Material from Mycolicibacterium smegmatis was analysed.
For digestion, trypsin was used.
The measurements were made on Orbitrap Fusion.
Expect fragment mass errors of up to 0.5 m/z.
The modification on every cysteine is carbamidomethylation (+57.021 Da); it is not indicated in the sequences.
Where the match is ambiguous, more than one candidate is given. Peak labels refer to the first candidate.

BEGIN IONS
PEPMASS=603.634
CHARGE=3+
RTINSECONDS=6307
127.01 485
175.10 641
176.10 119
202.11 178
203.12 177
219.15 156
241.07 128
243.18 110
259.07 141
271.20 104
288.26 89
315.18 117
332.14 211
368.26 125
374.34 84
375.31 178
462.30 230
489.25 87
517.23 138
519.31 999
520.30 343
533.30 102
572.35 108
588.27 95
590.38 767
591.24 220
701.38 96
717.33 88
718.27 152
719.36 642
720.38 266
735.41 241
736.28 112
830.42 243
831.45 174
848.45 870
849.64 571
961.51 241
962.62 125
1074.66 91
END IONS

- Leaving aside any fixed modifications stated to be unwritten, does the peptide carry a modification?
  Yes, the peptide carries oxidation on M7.

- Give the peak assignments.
  288.26 [y2+], 375.31 [y3+], 462.30 [y4+], 519.31 [y5+], 590.38 [y6+], 719.36 [y7+], 1074.66 [y10+], 517.23 [b5+], 588.27 [b6+], 735.41 [b7+], 368.26 [b7++], 271.20 [y2-NH3+], 572.35 [y6-H2O+], 701.38 [y7-H2O+], 717.33 [b7-H2O+], 489.25 [a5+], 175.10 [y1+ or a2+], 718.27 [b7-NH3+ or b14++], 830.42 [b8-H2O+ or y8-H2O+], 848.45 [y8+ or b8+], 961.51 [y9+ or b9+], 520.30 [y5+ iso1], 591.24 [y6+ iso1], 720.38 [y7+ iso1], 736.28 [b7+ iso1]

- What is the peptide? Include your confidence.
  AMSNIAM[+15.9949]LLEEAGSSLR
Confidence in the match: high
Close rivals: AM[+15.9949]SNIAMLLEEAGSSLR (very low)
The peaks do not settle the modification site.

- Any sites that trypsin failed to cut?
  Missed sites: 0.

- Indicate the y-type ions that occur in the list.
  y2, y3, y4, y5, y6, y7 and y10.